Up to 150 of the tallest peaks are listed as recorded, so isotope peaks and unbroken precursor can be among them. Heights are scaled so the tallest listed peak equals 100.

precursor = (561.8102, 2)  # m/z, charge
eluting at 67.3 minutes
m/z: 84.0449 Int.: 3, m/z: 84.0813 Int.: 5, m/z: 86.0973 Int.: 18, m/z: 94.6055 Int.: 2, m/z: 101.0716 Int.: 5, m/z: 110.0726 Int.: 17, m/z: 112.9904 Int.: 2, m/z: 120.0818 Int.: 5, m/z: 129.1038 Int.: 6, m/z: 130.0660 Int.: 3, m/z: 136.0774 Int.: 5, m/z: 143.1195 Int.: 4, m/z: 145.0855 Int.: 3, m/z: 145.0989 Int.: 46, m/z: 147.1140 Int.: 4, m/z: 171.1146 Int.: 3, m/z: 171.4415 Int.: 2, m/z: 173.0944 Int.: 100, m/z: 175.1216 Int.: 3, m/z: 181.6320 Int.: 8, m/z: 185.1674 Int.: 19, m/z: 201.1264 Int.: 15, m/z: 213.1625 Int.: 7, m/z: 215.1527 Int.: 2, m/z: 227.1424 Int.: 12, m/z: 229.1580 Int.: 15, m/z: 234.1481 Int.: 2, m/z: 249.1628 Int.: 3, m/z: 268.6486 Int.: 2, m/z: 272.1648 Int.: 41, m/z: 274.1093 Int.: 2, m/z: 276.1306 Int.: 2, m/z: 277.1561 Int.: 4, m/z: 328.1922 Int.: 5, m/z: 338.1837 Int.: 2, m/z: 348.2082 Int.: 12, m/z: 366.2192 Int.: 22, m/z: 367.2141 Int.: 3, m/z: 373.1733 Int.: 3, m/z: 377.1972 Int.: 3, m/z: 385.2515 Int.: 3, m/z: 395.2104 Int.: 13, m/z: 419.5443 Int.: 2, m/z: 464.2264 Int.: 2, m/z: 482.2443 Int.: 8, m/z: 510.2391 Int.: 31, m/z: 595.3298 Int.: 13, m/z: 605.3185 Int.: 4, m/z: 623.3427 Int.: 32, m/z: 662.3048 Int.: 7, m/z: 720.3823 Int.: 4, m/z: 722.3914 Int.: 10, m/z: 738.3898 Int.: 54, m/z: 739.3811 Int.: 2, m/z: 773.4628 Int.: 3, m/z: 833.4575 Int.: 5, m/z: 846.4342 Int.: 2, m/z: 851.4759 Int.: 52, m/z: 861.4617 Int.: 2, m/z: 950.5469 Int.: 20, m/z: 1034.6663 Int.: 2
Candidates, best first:
#1 TAVLDGTVHPL, 0.99
PTMs: none; Formula: C50H83N13O16; Monoisotopic mass: 1121.6081 Da; Error: -2.0 ppm; Backbone bonds with an ion: 5 of 10; Cleavage: one end was not made by the enzyme
Interpreted peaks: b2 at 173.0944, y7 at 738.3898, y8 at 851.4759, a2 at 145.0989, b3 at 272.1648, y3 at 366.2192, y9 at 950.5469, VL-CO internal at 185.1674, imm. L/I at 86.0973, imm. H at 110.0726, y2 at 229.1580, TV internal at 201.1264, GTVH internal at 395.2104, y3-H2O at 348.2082, VL internal at 213.1625, VLD internal at 328.1922, y8-H2O at 833.4575, AV-CO internal at 143.1195, y7-H2O at 720.3823, b4 at 385.2515, AV internal at 171.1146, DGT internal at 274.1093

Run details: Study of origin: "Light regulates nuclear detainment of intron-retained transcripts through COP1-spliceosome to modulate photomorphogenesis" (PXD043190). The sample comes from Arabidopsis thaliana. The study asks how light and the E3 ligase COP1 control intron retention and nuclear detainment of intron-retained transcripts through the spliceosome during Arabidopsis seedling photomorphogenesis. For this proteomics part, tagged dominant cop1-6 suppressor proteins (DCS1–DCS6) were immunoprecipitated from overexpression lines, and co-purified proteins were identified to define the DCS interactomes and their links to the spliceosome. Conditions of this sample: genotype: DCS2 overexpression (YFP tag); treatment: immunoprecipitation bait DCS2 (YFP tag). Protease used: trypsin. Note that the data were acquired on Orbitrap Fusion with HCD fragmentation.